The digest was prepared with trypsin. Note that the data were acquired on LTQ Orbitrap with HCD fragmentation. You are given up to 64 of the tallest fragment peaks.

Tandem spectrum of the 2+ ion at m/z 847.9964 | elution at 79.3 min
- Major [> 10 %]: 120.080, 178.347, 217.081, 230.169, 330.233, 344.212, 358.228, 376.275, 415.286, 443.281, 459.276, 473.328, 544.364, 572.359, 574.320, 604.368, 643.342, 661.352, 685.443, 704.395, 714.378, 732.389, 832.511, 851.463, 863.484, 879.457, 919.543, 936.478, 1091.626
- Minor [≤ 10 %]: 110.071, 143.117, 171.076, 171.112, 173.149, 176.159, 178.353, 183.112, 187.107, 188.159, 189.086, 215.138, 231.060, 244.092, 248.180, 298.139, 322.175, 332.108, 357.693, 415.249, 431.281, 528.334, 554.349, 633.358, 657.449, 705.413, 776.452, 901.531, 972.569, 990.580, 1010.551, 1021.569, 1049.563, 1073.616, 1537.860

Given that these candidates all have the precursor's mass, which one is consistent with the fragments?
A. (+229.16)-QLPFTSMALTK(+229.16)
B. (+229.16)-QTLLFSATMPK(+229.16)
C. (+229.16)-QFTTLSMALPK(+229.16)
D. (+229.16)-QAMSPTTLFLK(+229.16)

B - (+229.16)-QTLLFSATMPK(+229.16).

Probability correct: 99%
Peak assignments: 376.275 [y1]; 473.328 [y2]; 604.368 [y3]; 705.413 [y4]; 776.452 [y5]; 863.484 [y6]; 1010.551 [y7]; 358.228 [b1]; 459.276 [b2]; 572.359 [b3]; 685.443 [b4]; 832.511 [b5]; 919.543 [b6]; 990.580 [b7]; 1091.626 [b8]; 554.349 [b3-H2O]; 901.531 [b6-H2O]; 972.569 [b7-H2O]; 1073.616 [b8-H2O]; 330.233 [a1]; 431.281 [a2]; 544.364 [a3]; 657.449 [a4]; 215.138 [int. TL]; 120.080 [Imm-F]; 230.169 [intact tag]